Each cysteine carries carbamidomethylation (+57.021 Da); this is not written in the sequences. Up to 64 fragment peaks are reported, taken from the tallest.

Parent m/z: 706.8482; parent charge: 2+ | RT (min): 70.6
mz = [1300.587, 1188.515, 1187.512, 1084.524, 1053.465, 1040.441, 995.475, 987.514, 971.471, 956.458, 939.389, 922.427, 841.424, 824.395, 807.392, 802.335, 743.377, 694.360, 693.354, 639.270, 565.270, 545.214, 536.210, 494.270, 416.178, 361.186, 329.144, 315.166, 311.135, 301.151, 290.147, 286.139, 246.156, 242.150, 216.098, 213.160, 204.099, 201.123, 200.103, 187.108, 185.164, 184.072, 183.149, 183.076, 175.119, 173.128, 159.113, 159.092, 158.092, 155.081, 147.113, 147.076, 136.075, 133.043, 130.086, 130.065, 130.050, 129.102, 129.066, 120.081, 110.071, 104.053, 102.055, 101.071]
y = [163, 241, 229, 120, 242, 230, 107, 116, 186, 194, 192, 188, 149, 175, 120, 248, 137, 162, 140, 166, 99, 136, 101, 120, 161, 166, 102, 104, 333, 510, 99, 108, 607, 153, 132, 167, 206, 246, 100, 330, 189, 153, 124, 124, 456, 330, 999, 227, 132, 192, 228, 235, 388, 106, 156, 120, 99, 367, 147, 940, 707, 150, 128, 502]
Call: EAQLFMGDFNLK
Est. probability: 90%
Not ruled out: n/a
Mods: none; Molecular formula: C64H97N15O19S; Error: +0.9 ppm; Intensity explained: 28%; Cleavages seen: 5 of 11; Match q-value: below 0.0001; Measured neutral mass: 1411.682 Da
Ion assignments: immonium Q at 101.071 | a_1 at 102.055 | immonium M at 104.053 | immonium F at 120.081 | y_1-H2O at 129.102 | y_1-NH3 at 130.086 | y_1 at 147.113 | b_2-H2O at 183.076 | a_3 at 301.151 | b_3-H2O at 311.135 | b_3 at 329.144 | y_6 at 693.354 | y_7 at 824.395 | y_8 at 971.471
Likely also present: SVIGDSQQLFTHYYDDAR (3+, m/z 705.66): y_1 at 175.119 | b_2 at 187.108 | y_2 at 246.156 | y_5 at 639.270 | y_6 at 802.335 | y_7 at 939.389 | y_8 at 1040.441 | y_9 at 1187.512 | y_10 at 1300.587

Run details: Organism of origin: Ovis aries. Experimental condition: strain: hair sheep. enzyme=trypsin. Acquisition instrument: Q Exactive Plus.